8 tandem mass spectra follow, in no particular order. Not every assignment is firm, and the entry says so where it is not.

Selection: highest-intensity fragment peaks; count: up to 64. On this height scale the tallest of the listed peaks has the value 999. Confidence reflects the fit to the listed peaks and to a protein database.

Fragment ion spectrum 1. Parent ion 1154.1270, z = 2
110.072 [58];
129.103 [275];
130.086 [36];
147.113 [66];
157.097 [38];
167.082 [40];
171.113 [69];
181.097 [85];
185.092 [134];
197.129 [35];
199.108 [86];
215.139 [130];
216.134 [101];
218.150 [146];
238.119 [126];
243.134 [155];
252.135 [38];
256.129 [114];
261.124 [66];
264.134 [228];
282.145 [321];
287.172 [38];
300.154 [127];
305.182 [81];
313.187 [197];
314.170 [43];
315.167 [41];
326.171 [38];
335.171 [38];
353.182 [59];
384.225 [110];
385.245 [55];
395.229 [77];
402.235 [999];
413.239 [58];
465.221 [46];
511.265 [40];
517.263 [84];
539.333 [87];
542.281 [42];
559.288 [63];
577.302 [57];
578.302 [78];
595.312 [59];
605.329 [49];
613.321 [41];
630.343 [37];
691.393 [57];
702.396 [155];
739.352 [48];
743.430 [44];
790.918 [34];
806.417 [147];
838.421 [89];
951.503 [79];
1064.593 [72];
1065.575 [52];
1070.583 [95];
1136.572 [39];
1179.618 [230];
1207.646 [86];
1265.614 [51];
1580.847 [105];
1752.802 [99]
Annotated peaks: 110.072 = imm. H | 129.103 = y(1)-18 | 130.086 = y(1)-17 | 147.113 = y(1) | 215.139 = a(2) | 218.150 = y(2) | 238.119 = internal PSA-18 | 243.134 = b(2) | 256.129 = internal PSA | 282.145 = internal PTT-18 | 287.172 = y(3)-18 | 300.154 = internal PTT | 305.182 = y(3) | 314.170 = b(3) | 326.171 = internal IDP | 384.225 = y(4)-18 | 402.235 = y(4) | 413.239 = internal PTTL | 511.265 = internal PYIH | 517.263 = y(5) | 595.312 = b(6)-18 | 613.321 = b(6) | 630.343 = y(6) | 743.430 = y(7) | 790.918 = y(15)^2+ | 1070.583 = y(11) | 1207.646 = y(12) | 1580.847 = y(15)
Interpretation: ELAPTTLPYIHGGNVLIDPSAK selected as M+1 [0.99]
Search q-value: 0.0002
Taxon: Neurospora crassa
Precursor neutral mass: 2306.239 Da (M+1 peak)

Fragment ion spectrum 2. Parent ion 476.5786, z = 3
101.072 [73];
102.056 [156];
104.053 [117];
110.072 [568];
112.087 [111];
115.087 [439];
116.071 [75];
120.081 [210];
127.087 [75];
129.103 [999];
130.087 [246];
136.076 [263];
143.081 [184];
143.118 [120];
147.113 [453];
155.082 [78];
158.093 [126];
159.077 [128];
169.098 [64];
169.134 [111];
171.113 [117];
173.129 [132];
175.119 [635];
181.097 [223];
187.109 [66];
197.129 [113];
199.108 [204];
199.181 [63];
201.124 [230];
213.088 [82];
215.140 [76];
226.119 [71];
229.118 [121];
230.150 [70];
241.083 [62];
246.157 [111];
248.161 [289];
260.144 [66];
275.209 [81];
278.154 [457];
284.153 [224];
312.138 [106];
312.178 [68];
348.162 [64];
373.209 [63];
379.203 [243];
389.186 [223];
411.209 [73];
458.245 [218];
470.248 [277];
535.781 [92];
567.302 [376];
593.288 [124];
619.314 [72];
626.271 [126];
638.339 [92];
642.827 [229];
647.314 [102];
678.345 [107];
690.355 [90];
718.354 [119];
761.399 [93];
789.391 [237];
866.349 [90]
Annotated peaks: 102.056 = imm. E | 110.072 = imm. H | 112.087 = imm. R-17 | 115.087 = a(2) | 120.081 = imm. F | 143.081 = b(2) | 158.093 = y(1)-17 | 175.119 = y(1) | 226.119 = internal APG | 284.153 = y(5)^2+ | 312.178 = y(2) | 470.248 = y(4) | 535.781 = y(9)^2+ | 567.302 = y(5) | 593.288 = y(10)^2+ | 638.339 = y(6) | 642.827 = y(11)^2+ | 678.345 = y(12)^2+ | 761.399 = a(7) | 789.391 = b(7)
Interpretation: AAVDRFEAPGTHR selected as M+1 [0.99]
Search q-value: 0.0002
Taxon: Neurospora crassa
Precursor neutral mass: 1426.714 Da (M+1 peak)

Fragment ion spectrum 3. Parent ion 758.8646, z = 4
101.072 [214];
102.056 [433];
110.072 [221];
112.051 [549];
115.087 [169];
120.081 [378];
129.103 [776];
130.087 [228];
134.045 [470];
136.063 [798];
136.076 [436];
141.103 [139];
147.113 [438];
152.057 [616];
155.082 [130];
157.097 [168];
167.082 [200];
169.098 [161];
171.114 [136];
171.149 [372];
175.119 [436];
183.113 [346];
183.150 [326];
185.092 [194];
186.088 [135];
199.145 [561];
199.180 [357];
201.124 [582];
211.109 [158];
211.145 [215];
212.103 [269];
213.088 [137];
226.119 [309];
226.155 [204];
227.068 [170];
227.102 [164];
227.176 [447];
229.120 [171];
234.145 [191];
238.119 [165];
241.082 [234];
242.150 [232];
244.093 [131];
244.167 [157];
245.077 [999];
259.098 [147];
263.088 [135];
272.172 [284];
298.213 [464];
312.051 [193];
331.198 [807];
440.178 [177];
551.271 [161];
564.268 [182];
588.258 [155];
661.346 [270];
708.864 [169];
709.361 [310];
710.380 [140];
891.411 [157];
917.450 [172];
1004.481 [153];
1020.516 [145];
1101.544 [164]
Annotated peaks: 102.056 = imm. E | 129.103 = y(1)-18 | 130.087 = y(1)-17 | 147.113 = y(1) | 171.149 = a(2) | 199.145 = b(2) | 298.213 = b(3) | 551.271 = y(11)^2+ | 917.450 = y(9) | 1004.481 = y(10) | 1101.544 = y(11)
Interpretation: VVVVPASPVDENVIS(ph)SSGNPSSGNNNNGLK selected as M+1 [0.35]
Precursor neutral mass: 3031.429 Da (M+1 peak)

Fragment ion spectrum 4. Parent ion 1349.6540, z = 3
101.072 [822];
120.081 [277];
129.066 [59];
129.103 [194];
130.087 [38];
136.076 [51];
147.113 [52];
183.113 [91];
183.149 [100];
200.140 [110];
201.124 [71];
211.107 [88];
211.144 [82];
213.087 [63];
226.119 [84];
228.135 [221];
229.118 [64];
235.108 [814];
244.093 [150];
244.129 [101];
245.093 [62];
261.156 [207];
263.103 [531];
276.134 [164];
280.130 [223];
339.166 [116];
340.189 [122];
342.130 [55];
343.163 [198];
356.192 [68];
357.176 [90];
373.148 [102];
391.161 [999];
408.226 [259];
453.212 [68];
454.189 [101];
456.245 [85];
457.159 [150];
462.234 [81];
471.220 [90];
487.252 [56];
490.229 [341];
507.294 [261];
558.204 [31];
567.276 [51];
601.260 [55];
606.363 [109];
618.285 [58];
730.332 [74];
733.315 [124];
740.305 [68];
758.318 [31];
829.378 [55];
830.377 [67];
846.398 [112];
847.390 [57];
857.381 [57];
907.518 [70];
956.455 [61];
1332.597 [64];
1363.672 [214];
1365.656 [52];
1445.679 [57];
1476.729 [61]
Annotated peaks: 101.072 = imm. Q | 120.081 = imm. F | 129.103 = y(1)-18 | 130.087 = y(1)-17 | 136.076 = imm. Y | 147.113 = y(1) | 183.113 = internal SL-18 | 183.149 = internal PI-28 | 200.140 = internal QV-28 | 201.124 = internal SL | 211.144 = internal PI | 213.087 = internal PD | 228.135 = internal QV | 229.118 = internal DI | 235.108 = a(2) | 244.093 = internal QD | 244.129 = y(2)-17 | 245.093 = b(2)-18 | 261.156 = y(2) | 263.103 = b(2) | 276.134 = internal FQ | 340.189 = internal PIE | 342.130 = internal PDE | 343.163 = internal VQD | 356.192 = internal QVQ | 357.176 = internal QDI | 373.148 = b(3)-18 | 391.161 = b(3) | 408.226 = y(3) | 456.245 = internal VQDI | 457.159 = internal PDED | 462.234 = a(4) | 471.220 = internal QVQD | 487.252 = internal PIEF | 490.229 = b(4) | 507.294 = y(4) | 558.204 = internal PDEDT | 601.260 = b(5)-17 | 606.363 = y(5) | 618.285 = b(5) | 733.315 = b(6) | 829.378 = b(7)-17 | 830.377 = b(7)-17 isotope | 846.398 = b(7) | 907.518 = y(8) | 1363.672 = y(12)
Interpretation: DFQVQDIINYPIEFTWEKDADIPDEDTSLVVFNK selected as M+3 [0.70]; else DFQVQDIIN(deam)YPIEFTWEKDADIPDEDTSLVVFNK selected as M+2 [0.20]
The 1 Da shift has two readings: isotope or deamidation.
Taxon: Neurospora crassa
Precursor neutral mass: 4045.940 Da (M+3 peak)

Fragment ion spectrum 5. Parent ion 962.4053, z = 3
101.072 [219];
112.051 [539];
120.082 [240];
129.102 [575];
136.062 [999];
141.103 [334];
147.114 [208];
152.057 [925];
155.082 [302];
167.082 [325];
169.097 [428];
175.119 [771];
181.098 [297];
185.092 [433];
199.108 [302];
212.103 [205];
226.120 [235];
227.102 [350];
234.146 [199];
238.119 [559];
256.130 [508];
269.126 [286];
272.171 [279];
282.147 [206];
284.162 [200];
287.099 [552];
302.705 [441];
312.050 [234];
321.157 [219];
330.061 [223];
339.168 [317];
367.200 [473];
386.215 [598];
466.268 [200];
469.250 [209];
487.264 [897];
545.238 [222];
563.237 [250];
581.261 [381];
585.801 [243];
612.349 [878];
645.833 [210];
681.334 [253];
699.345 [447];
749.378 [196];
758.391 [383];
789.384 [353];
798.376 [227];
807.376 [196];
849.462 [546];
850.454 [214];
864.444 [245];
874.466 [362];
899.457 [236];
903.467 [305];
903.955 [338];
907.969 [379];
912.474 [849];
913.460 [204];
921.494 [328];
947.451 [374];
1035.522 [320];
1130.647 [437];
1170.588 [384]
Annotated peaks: 120.082 = imm. F | 175.119 = y(1) | 226.120 = internal PGA | 238.119 = internal PGT-18 | 256.130 = internal PGT | 287.099 = b(3) | 386.215 = y(3) | 469.250 = y(4)-18 | 487.264 = y(4) | 645.833 = y(12)-98^2+ | 681.334 = y(6)-18 | 699.345 = y(6) | 758.391 = y(15)-98^2+ | 798.376 = y(15)-18^2+ | 807.376 = y(15)^2+ | 907.969 = y(18)-98^2+
Interpretation: DGNFS(ph)DPGTPTTPGAPGT(ph)PRTPDTPNR selected as M+2 [0.65]; else DGNFS(ph)DPGTPTTPGAPGTPRT(ph)PDTPNR selected as M+2 [0.10]; else DGNFSDPGT(ph)PTTPGAPGTPRT(ph)PDTPNR selected as M+2 [0.05]
The fragments leave the site open.
Precursor neutral mass: 2884.194 Da (M+2 peak)

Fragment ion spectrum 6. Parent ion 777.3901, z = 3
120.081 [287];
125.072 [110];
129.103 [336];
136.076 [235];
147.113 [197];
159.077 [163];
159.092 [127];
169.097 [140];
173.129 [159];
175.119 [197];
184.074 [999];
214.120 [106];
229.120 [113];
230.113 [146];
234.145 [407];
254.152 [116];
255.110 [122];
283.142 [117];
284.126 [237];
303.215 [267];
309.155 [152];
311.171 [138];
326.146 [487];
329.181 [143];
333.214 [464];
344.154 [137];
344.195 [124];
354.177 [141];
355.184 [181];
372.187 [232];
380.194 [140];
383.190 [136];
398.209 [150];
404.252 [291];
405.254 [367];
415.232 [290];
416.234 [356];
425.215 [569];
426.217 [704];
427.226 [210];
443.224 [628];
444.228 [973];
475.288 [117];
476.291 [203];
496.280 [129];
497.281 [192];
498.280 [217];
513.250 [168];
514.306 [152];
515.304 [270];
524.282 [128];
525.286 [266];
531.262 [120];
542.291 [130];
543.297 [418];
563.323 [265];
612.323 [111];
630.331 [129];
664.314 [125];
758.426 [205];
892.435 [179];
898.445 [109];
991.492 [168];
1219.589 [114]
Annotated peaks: 159.077 = b(2) | 175.119 = y(1) | 254.152 = b(3)-18 | 303.215 = y(2) | 531.262 = y(4)-18 | 664.314 = y(5) | 892.435 = y(7) | 991.492 = y(8) | 1219.589 = y(10)
Interpretation: ASIDDPADVLIDIVLDDMDKR selected as M+1 [0.85]
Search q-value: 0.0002
Taxon: Neurospora crassa
Precursor neutral mass: 2329.148 Da (M+1 peak)

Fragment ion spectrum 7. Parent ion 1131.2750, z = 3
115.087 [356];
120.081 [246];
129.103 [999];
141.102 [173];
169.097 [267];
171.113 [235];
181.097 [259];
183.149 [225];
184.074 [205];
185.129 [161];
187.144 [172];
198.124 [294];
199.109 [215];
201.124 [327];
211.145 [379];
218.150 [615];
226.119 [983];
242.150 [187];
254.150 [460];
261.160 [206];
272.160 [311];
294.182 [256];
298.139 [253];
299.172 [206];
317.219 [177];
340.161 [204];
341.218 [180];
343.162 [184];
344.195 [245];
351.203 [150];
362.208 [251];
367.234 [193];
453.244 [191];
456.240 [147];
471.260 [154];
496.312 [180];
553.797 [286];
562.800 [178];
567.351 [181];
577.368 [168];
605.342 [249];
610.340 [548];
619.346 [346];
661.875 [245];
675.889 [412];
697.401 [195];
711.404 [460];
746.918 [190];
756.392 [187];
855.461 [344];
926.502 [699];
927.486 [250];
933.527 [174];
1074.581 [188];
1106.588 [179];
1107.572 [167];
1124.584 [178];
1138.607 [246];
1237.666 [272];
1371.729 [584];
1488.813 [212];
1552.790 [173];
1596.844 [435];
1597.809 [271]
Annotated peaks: 141.102 = internal AP-28 | 169.097 = internal AP | 171.113 = internal LG | 181.097 = internal PT-18 | 183.149 = internal LP-28 | 185.129 = internal LA | 198.124 = internal PQ-28 | 199.109 = internal PT | 201.124 = y(2)-17 | 211.145 = internal LP | 218.150 = y(2) | 226.119 = internal PQ | 298.139 = b(3)-17 | 317.219 = y(3) | 341.218 = internal NLL | 343.162 = internal EGGV | 453.244 = b(5)-18 | 471.260 = b(5) | 496.312 = internal PTILA | 553.797 = b(12)-18^2+ | 562.800 = b(12)^2+ | 567.351 = internal PTILAA | 610.340 = b(13)-18^2+ | 619.346 = b(13)^2+ | 675.889 = b(14)^2+ | 711.404 = b(15)^2+ | 746.918 = b(16)^2+ | 756.392 = b(8) | 855.461 = b(9) | 926.502 = b(10) | 1074.581 = y(10) | 1106.588 = b(12)-18 | 1107.572 = b(12)-17 | 1124.584 = b(12) | 1237.666 = b(13) | 1371.729 = y(13) | 1596.844 = y(15)
Interpretation: KEGGVLGDVAPTILAAMGLPQPAEMTGQNLLVKA selected as M+2 [0.90]
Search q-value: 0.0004
Taxon: Neurospora crassa
Precursor neutral mass: 3390.803 Da (M+2 peak)

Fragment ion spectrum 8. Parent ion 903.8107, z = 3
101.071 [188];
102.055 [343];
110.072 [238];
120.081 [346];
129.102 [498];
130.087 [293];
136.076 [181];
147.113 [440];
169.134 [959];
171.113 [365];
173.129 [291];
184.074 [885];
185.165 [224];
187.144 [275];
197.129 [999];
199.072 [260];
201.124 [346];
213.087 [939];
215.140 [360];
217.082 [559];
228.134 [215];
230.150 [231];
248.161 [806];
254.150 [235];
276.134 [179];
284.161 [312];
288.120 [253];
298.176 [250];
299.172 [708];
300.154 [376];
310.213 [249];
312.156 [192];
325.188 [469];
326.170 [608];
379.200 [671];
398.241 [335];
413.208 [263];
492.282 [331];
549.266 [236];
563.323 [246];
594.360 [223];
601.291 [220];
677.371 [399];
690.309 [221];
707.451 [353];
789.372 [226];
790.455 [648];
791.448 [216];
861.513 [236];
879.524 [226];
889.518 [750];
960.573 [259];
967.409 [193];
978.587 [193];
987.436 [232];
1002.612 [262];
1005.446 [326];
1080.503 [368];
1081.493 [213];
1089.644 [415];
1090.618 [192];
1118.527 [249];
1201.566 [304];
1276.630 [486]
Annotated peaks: 101.071 = imm. Q | 102.055 = imm. E | 120.081 = imm. F | 129.102 = y(1)-18 | 130.087 = y(1)-17 | 147.113 = y(1) | 171.113 = b(2) | 230.150 = y(2)-18 | 248.161 = y(2) | 288.120 = internal SEA | 299.172 = internal INA | 300.154 = b(3) | 379.200 = y(3) | 398.241 = internal VINA | 492.282 = y(4) | 563.323 = y(5) | 677.371 = y(6) | 690.309 = b(6) | 789.372 = b(7) | 790.455 = y(7) | 889.518 = y(8) | 987.436 = b(9)-18 | 1002.612 = y(9) | 1005.446 = b(9) | 1089.644 = y(10) | 1118.527 = b(10) | 1201.566 = b(11)-18
Interpretation: LGEFQDVDTLTLSEASLVINALMTK selected as M+1 [0.99]
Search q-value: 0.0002
Taxon: Neurospora crassa
Precursor neutral mass: 2708.410 Da (M+1 peak)

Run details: The origin of the sample is Neurospora crassa. Protein digestion was performed with trypsin. Mass spectrometer used: Q Exactive.